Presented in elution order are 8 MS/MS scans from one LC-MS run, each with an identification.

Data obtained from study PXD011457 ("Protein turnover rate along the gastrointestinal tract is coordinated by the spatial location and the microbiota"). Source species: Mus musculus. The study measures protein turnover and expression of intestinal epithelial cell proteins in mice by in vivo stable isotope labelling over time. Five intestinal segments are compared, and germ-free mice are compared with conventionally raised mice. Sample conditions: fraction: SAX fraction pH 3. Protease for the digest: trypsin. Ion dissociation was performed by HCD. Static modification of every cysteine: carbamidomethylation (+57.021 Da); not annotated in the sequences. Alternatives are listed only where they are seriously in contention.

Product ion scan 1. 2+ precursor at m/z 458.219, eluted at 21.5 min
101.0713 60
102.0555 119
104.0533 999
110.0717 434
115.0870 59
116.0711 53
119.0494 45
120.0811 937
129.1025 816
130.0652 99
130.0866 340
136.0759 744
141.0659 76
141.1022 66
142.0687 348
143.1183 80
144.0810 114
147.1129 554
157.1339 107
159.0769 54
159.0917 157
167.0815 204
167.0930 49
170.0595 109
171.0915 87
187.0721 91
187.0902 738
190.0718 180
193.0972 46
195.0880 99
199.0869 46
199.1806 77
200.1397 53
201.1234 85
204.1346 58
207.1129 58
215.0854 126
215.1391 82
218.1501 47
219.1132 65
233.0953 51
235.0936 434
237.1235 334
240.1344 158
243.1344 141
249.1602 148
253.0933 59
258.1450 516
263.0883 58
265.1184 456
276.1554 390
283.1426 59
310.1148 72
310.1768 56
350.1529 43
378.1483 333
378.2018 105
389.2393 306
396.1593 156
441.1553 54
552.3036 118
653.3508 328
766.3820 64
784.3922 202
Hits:
  MMTYIEK, 99%
Bonds covered: 6 of 6 | Observed mass: 914.423 Da | Order taken from the database: none
Annotation: immonium E = 102.0555; immonium M = 104.0533; y1-H2O = 129.1025; y1-NH3 = 130.0866; immonium Y = 136.0759; y1 = 147.1129; a2 = 235.0936; y2-H2O = 258.1450; b2 = 263.0883; y2 = 276.1554; int. MTY-H2O = 378.1483; int. TYI = 378.2018; y3 = 389.2393; int. MTY = 396.1593; y4 = 552.3036; y5 = 653.3508; y6-H2O = 766.3820; y6 = 784.3922

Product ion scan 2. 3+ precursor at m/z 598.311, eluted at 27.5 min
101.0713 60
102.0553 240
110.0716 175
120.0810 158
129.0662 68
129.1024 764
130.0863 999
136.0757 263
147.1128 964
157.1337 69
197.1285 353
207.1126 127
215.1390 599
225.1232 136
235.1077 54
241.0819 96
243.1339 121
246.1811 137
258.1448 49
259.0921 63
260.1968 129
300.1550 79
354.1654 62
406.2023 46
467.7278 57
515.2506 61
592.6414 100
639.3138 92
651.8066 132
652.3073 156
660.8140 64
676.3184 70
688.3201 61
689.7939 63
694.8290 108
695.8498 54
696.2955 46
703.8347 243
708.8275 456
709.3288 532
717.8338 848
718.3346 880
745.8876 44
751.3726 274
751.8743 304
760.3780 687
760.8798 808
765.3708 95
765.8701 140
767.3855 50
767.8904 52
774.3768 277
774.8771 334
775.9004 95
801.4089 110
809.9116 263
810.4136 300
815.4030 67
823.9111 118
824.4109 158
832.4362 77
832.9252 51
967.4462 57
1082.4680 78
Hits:
  ELEEERSRYQNLVK, 99%
Bonds covered: 7 of 13 | Observed mass: 1791.911 Da | Order taken from the database: E3-R8, Y9-Q10
Annotation: immonium Q = 101.0713; a1 = 102.0553; y1-H2O = 129.1024; y1-NH3 = 130.0863; immonium Y = 136.0757; y1 = 147.1128; a2 = 215.1390; b2-H2O = 225.1232; int. EE-H2O = 241.0819; b2 = 243.1339; y2 = 246.1811; int. EE = 259.0921; b3-H2O = 354.1654; b8++ = 515.2506; p-NH3+++ = 592.6414; b10-H2O++ = 651.8066; b10-H2O++ isotope = 652.3073; b10++ = 660.8140; b11-H2O++ = 708.8275; b11-H2O++ isotope = 709.3288; b11++ = 717.8338; b11++ isotope = 718.3346; b12-H2O++ = 765.3708; b12-NH3++ = 765.8701; y12-NH3++ = 767.3855; y12-NH3++ isotope = 767.8904; b12++ = 774.3768; b12++ isotope = 774.8771; y12++ = 775.9004; b13-NH3++ = 815.4030; b13++ = 823.9111; b13++ isotope = 824.4109; y13++ = 832.4362

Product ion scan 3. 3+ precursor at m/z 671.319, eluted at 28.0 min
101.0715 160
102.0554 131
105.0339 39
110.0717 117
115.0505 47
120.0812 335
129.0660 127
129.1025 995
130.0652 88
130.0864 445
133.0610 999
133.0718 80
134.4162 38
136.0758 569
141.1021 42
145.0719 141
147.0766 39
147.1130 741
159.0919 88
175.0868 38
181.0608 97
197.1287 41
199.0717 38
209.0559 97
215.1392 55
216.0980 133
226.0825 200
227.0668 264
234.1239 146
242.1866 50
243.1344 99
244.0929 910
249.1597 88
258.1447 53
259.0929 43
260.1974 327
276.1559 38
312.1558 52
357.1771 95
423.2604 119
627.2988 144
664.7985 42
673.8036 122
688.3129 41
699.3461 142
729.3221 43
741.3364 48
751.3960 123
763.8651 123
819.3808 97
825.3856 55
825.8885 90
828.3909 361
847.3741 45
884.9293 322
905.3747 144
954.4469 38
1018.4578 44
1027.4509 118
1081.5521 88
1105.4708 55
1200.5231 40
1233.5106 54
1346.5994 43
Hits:
  DQLEECRKSDAEQYLK, 99%
Bonds covered: 9 of 15 | Observed mass: 2010.935 Da | Order taken from the database: D1-Q2, C6-R7, K8-D10, A11-Q13
Annotation: immonium Q = 101.0715; immonium E = 102.0554; y1-H2O = 129.1025; y1-NH3 = 130.0864; immonium Y = 136.0758; y1 = 147.1130; int. LE-CO = 215.1392; a2 = 216.0980; b2-H2O = 226.0825; b2-NH3 = 227.0668; y2-H2O = 242.1866; int. LE = 243.1344; b2 = 244.0929; int. EE = 259.0929; y2 = 260.1974; b3 = 357.1771; y3 = 423.2604; y11++ = 699.3461; y6 = 751.3960; y12++ = 763.8651; y13-H2O++ = 819.3808; y13++ = 828.3909; y14++ = 884.9293; y9 = 1081.5521

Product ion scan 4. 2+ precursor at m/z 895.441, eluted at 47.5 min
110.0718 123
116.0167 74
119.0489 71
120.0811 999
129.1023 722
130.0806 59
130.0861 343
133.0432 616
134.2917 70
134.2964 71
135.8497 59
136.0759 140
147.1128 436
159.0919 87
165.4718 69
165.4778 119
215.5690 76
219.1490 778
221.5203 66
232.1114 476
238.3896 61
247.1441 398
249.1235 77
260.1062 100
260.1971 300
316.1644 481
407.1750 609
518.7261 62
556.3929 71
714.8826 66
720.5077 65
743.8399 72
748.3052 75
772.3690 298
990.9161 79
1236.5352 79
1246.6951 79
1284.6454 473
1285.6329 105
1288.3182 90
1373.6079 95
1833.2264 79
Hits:
  FVCVGGSSSRMNTFIK, 90%
Bonds covered: 5 of 15 | Observed mass: 1788.867 Da | Order taken from the database: F1-V2, G5-F14
Annotation: immonium F = 120.0811; y1-H2O = 129.1023; y1-NH3 = 130.0861; immonium C(cam) = 133.0432; y1 = 147.1128; a2 = 219.1490; int. VC-CO = 232.1114; b2 = 247.1441; int. TF = 249.1235; int. VC = 260.1062; y2 = 260.1971; b3 = 407.1750; y14++ = 772.3690; y12 = 1284.6454

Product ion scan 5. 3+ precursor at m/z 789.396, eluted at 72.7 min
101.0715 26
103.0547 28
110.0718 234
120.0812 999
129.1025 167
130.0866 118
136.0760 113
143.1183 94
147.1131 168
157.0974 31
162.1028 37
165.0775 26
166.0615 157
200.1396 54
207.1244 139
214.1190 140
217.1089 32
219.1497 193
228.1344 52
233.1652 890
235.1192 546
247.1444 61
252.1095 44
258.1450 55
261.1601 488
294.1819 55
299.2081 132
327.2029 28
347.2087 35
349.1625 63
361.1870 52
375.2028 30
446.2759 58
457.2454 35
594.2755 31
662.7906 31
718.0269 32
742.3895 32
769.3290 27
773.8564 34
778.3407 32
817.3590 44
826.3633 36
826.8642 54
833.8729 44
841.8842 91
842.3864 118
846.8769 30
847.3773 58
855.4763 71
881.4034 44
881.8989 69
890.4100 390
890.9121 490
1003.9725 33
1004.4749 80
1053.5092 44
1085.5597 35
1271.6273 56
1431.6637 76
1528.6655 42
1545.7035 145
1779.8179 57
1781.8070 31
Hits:
  IFVGGIPHNCGETELREYFK, 99%
Bonds covered: 13 of 19 | Observed mass: 2365.166 Da | Order taken from the database: I1-F2, G4-I6, G11-E12, T13-E14, R16-E17
Annotation: immonium H = 110.0718; immonium F = 120.0812; y1-H2O = 129.1025; y1-NH3 = 130.0866; immonium Y = 136.0760; y1 = 147.1131; int. VG = 157.0974; int. PH-CO = 207.1244; int. VGG = 214.1190; int. FV-CO = 219.1497; int. GGI = 228.1344; a2 = 233.1652; int. PH = 235.1192; int. FV = 247.1444; int. HN = 252.1095; b2 = 261.1601; y2 = 294.1819; int. VGGI = 327.2029; int. PHN = 349.1625; int. FVGG = 361.1870; y3 = 457.2454; y5 = 742.3895; y13++ = 841.8842; y13++ isotope = 842.3864; y6 = 855.4763; y14-H2O++ = 881.4034; y14-NH3++ = 881.8989; y14++ = 890.4100; y14++ isotope = 890.9121; y17++ = 1003.9725; y17++ isotope = 1004.4749; y18++ = 1053.5092; y8 = 1085.5597; y10 = 1271.6273; y11 = 1431.6637; y12-NH3 = 1528.6655; y12 = 1545.7035; y14 = 1779.8179

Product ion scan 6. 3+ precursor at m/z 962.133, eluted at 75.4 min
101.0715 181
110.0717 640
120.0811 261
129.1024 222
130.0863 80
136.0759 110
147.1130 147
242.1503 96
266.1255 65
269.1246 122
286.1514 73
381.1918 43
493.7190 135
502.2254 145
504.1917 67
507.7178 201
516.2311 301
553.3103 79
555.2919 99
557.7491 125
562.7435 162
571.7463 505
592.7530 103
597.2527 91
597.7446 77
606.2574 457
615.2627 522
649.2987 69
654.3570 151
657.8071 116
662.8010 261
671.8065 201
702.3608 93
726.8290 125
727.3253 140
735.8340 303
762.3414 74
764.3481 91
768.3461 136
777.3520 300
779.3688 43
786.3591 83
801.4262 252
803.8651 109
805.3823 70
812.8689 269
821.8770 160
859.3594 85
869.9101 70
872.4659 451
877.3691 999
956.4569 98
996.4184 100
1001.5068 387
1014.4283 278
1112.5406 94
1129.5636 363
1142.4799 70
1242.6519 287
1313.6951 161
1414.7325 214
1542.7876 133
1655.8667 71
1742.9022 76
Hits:
  ERESPYDHQSLQTALQEAFTSRYK, 99%
Bonds covered: 18 of 23 | Observed mass: 2883.377 Da | Order taken from the database: E1-R2, E3-S4, P5-Y6, S21-Y23
Annotation: immonium Q = 101.0715; immonium H = 110.0717; immonium F = 120.0811; y1-H2O = 129.1024; y1-NH3 = 130.0863; immonium Y = 136.0759; y1 = 147.1130; int. LQ = 242.1503; int. HQ = 266.1255; b2-NH3 = 269.1246; b2 = 286.1514; b4 = 502.2254; b8++ = 507.7178; y4 = 553.3103; b9-H2O++ = 562.7435; b9++ = 571.7463; b10-H2O++ = 606.2574; b10++ = 615.2627; y5 = 654.3570; b11-H2O++ = 662.8010; b11++ = 671.8065; b12-H2O++ = 726.8290; b12-NH3++ = 727.3253; b12++ = 735.8340; b6 = 762.3414; b13-H2O++ = 777.3520; b13++ = 786.3591; y6 = 801.4262; b14-H2O++ = 812.8689; b14++ = 821.8770; b7-H2O = 859.3594; b15-NH3++ = 869.9101; y7 = 872.4659; b7 = 877.3691; p-NH3+++ = 956.4569; b8-H2O = 996.4184; y8 = 1001.5068; b8 = 1014.4283; y9-NH3 = 1112.5406; y9 = 1129.5636; b9 = 1142.4799; y10 = 1242.6519; y11 = 1313.6951; y12 = 1414.7325; y13 = 1542.7876; y14 = 1655.8667; y15 = 1742.9022

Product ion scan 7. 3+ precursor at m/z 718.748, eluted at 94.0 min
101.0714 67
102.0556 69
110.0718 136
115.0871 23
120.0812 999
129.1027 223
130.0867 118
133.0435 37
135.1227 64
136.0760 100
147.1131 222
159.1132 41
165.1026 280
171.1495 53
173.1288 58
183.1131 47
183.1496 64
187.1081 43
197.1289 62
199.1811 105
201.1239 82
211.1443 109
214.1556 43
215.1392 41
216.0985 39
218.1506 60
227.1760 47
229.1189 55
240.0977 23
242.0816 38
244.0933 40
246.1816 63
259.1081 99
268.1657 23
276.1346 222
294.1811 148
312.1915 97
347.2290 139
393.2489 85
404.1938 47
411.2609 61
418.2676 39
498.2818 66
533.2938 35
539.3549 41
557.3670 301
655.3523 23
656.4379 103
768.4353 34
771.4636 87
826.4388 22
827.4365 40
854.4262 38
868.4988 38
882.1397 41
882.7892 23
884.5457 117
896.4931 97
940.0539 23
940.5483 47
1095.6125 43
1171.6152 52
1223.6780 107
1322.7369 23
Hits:
  FQQIVRGVNEVLDVPLTVK, 99%
Bonds covered: 10 of 18 | Observed mass: 2153.222 Da | Order taken from the database: F1-Q2, I4-E10, P15-L16
Annotation: immonium Q = 101.0714; immonium E = 102.0556; immonium F = 120.0812; y1-H2O = 129.1027; y1-NH3 = 130.0867; y1 = 147.1131; int. TV-CO = 173.1288; int. TV-H2O = 183.1131; int. PL-CO = 183.1496; int. VP = 197.1289; int. TV = 201.1239; int. PL = 211.1443; int. LT = 215.1392; int. NE-CO = 216.0985; int. EV = 229.1189; int. NE = 244.0933; y2 = 246.1816; b2-NH3 = 259.1081; b2 = 276.1346; int. PLT-H2O = 294.1811; int. PLT = 312.1915; y3 = 347.2290; b3 = 404.1938; int. VPLT = 411.2609; y5-H2O = 539.3549; y5 = 557.3670; y6 = 656.4379; y7 = 771.4636; y8 = 884.5457; y17++ = 940.0539; y17++ isotope = 940.5483; b10 = 1171.6152
Likely interfering peptide: ARQAAPCVLFFDELDSIAK, 3+, precursor 717.70. Ions: y2 = 218.1506; y4 = 418.2676; b5 = 498.2818; y5 = 533.2938; b8 = 854.4262

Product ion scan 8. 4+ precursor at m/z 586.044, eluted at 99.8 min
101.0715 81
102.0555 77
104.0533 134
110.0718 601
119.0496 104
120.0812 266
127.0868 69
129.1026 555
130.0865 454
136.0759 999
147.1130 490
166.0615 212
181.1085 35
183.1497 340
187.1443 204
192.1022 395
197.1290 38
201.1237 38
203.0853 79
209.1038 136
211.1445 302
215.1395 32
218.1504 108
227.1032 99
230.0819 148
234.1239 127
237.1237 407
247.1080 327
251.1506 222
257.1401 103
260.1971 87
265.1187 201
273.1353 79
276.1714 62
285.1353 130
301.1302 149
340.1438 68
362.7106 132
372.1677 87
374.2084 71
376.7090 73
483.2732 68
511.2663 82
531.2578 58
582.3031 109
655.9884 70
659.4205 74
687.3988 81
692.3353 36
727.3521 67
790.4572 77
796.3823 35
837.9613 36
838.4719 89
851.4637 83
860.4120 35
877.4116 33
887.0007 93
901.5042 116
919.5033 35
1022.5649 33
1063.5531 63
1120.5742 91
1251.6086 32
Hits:
  YTLPLYHAMMGGSEMARTLAK, 99%
Bonds covered: 11 of 20 | Observed mass: 2340.147 Da | Order taken from the database: Y1-T2, L3-L5, Y6-H7, A8-M9, G12-S13, A16-L19
Annotation: immonium E = 102.0555; immonium M = 104.0533; immonium H = 110.0718; y1-H2O = 129.1026; y1-NH3 = 130.0865; immonium Y = 136.0759; y1 = 147.1130; int. HA-CO = 181.1085; int. LP-CO = 183.1497; int. TL-CO = 187.1443; int. TL-H2O = 197.1290; y2-NH3 = 201.1237; int. AM = 203.0853; int. HA = 209.1038; int. LP = 211.1445; int. TL = 215.1395; y2 = 218.1504; a2 = 237.1237; b2-H2O = 247.1080; b2 = 265.1187; int. YH-CO = 273.1353; int. YH = 301.1302; int. HAM = 340.1438; int. YHA = 372.1677; int. PLY = 374.2084; int. PLYH = 511.2663; int. PLYHA = 582.3031; y6 = 659.4205; y14++ = 727.3521; y7 = 790.4572; y16++ = 877.4116; y8 = 919.5033; y10 = 1063.5531; y11 = 1120.5742; y12 = 1251.6086